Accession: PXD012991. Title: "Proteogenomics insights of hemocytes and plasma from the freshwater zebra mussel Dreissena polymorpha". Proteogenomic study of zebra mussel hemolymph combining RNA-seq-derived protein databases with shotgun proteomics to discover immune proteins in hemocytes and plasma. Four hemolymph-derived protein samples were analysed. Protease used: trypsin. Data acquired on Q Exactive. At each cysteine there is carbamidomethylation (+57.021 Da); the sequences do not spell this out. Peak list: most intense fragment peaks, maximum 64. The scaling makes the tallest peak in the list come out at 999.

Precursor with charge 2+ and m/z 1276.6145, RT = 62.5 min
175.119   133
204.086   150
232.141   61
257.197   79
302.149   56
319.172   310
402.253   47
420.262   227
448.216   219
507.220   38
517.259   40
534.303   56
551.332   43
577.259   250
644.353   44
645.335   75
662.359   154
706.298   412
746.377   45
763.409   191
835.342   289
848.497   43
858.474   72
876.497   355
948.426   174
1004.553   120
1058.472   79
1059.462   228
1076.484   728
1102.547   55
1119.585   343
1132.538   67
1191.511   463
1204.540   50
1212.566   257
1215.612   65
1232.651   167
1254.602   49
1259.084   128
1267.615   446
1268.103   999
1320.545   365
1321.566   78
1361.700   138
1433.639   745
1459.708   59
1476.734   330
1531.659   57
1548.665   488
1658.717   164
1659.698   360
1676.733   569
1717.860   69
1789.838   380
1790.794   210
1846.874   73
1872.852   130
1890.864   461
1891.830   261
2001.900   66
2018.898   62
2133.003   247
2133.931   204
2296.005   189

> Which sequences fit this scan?
KKYNQTIQDLEDQLEEEESGR
Assignment confidence: 0.99
Could also be: none close

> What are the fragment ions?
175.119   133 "y1"
204.086   150 "?"
232.141   61 "y2"
257.197   79 "b2"
302.149   56 "y3-NH3"
319.172   310 "y3"
402.253   47 "b3-H2O"
420.262   227 "b3"
448.216   219 "y4"
507.220   38 "YNQT internal"
517.259   40 "?"
534.303   56 "b4"
551.332   43 "?"
577.259   250 "y5"
644.353   44 "b5-H2O"
645.335   75 "b5-NH3"
662.359   154 "b5"
706.298   412 "y6"
746.377   45 "b6-NH3"
763.409   191 "b6"
835.342   289 "y7"
848.497   43 "a7"
858.474   72 "b7-H2O"
876.497   355 "b7"
948.426   174 "y8"
1004.553   120 "b8"
1058.472   79 "y9-H2O"
1059.462   228 "y9-NH3"
1076.484   728 "y9"
1102.547   55 "b9-NH3"
1119.585   343 "b9"
1132.538   67 "?"
1191.511   463 "y10"
1204.540   50 "?"
1212.566   257 "y20^2"
1215.612   65 "?"
1232.651   167 "b10"
1254.602   49 "?"
1259.084   128 "?"
1267.615   446 "precursor-H2O^2"
1268.103   999 "precursor-NH3^2"
1320.545   365 "y11"
1321.566   78 "?"
1361.700   138 "b11"
1433.639   745 "y12"
1459.708   59 "b12-NH3"
1476.734   330 "b12"
1531.659   57 "y13-NH3"
1548.665   488 "y13"
1658.717   164 "y14-H2O"
1659.698   360 "y14-NH3"
1676.733   569 "y14"
1717.860   69 "b14"
1789.838   380 "?"
1790.794   210 "?"
1846.874   73 "?"
1872.852   130 "y16-H2O"
1890.864   461 "y16"
1891.830   261 "?"
2001.900   66 "y17-NH3"
2018.898   62 "y17"
2133.003   247 "?"
2133.931   204 "?"
2296.005   189 "y19"